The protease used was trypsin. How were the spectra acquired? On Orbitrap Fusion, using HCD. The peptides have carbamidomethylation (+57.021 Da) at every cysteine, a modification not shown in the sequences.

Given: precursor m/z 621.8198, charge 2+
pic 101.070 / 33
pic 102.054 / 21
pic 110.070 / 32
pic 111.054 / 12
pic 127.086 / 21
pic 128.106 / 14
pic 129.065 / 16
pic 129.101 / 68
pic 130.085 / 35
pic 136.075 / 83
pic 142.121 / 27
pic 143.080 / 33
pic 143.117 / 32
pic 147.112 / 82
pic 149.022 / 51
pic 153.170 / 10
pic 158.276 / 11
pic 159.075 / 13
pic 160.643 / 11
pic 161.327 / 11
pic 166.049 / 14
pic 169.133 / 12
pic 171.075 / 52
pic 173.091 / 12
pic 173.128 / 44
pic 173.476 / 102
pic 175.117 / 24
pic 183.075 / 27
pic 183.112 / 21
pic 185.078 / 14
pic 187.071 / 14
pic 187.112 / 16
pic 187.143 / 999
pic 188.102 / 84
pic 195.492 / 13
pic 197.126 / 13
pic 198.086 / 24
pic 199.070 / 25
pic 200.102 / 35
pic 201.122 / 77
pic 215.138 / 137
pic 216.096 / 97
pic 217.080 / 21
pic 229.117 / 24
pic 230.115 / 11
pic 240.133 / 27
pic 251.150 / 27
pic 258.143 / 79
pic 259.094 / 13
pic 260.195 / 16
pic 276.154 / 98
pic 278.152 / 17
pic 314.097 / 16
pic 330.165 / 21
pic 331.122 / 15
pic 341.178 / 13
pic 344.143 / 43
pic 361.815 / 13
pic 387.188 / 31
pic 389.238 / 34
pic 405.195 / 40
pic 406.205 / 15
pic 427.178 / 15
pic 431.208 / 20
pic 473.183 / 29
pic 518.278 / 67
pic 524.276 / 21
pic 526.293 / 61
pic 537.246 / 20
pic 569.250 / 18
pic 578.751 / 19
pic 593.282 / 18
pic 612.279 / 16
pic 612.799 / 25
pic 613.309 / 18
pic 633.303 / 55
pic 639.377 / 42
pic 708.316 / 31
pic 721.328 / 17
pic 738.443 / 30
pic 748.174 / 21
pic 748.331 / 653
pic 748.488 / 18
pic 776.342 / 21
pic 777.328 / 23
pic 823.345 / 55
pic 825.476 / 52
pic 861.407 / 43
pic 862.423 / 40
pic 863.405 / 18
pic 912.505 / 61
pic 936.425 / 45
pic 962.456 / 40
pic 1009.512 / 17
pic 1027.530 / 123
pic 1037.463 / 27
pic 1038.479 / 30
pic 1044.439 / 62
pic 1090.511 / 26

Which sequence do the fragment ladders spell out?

Neutral mass 1241.625 Da (precursor m/z 621.8198, 2+).

y ladder, read from the C-terminal end, beginning with water plus a proton (19.018):
y1 147.112: +128.094 = K
y2 276.154: +129.042 = E
y3 389.238: +113.084 = L/I
y4 526.293: +137.055 = H
y5 639.377: +113.084 = L/I
y6 738.443: +99.066 = V
y7 825.476: +87.033 = S
y8 912.505: +87.029 = S
y9 1027.530: +115.025 = D
Gap from the last y ion to MH+: 215.10 = a gap consistent with N + T, or Q + S

b-ion ladder, read starting at the N-terminus, from a single proton (1.007):
b2 216.096: +215.089 = a gap consistent with N + T, or Q + S
b3 331.122: +115.026 = D

These steps get as far as {215.089}DSSVLHLEK, leaving the gaps open. I and L are not distinguished.

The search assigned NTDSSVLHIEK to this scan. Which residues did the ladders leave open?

NT accounts for the 215.089 gap (calc. 215.091).
Its calculated mass is 1241.625 Da, and the precursor gives 1241.625.

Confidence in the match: 99%
Interpreted peaks: E immonium = 102.054, H immonium = 110.070, y1-18 = 129.101, y1-17 = 130.085, y1 = 147.112, a2 = 188.102, b2-18 = 198.086, b2-17 = 199.070, b2 = 216.096, y2-18 = 258.143, y2 = 276.154, b3-17 = 314.097, b3 = 331.122, y3 = 389.238, y4 = 526.293, p-17^2 = 613.309, y5 = 639.377, y6 = 738.443, y7 = 825.476, y8 = 912.505, y9-18 = 1009.512, y9 = 1027.530